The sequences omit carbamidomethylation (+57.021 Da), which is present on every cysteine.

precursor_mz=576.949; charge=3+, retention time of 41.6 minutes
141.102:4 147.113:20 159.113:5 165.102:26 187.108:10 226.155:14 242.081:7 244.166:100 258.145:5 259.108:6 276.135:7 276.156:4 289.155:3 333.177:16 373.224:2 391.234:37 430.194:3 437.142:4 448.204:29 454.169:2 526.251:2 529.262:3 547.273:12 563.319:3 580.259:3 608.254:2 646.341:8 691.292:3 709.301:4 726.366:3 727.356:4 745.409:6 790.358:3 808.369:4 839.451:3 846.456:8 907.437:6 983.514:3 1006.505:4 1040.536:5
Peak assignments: 147.113 (y1 +K), 276.156 (y2 +E), 333.177 (y3 +G), 448.204 (y4 +D), 547.273 (y5 +V), 646.341 (y6 +V), 745.409 (y7 +V), 846.456 (y8 +T), 983.514 (y9 +H), 1040.536 (y10 +G), 276.135 (b2 +FQ), 258.145 (y2-H2O), 430.194 (y4-H2O), 529.262 (y5-H2O), 259.108 (b2-NH3)
Candidates, best first:
- FQGGNNAGHTVVVDGEK | 0.99
Modified residues: none; Elemental formula: C73H113N23O26; Explained intensity: 34%; Bonds covered: 11 of 16; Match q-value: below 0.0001; Protein: Adenylosuccinate synthetase (purA, P58793); Protein's organism: Fusobacterium nucleatum; Stretches of unproven order: F1-Q2, G3-A7

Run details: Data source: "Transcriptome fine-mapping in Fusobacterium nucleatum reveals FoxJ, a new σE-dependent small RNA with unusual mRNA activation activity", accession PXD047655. Sample from Fusobacterium nucleatum subsp. nucleatum ATCC 23726. Recorded for this sample: strain: ATCC 23726; material: cells; genome: NZ_CP028109.1. The peptides come from proteins digested with trypsin. Instrument and fragmentation method: Orbitrap Fusion, HCD.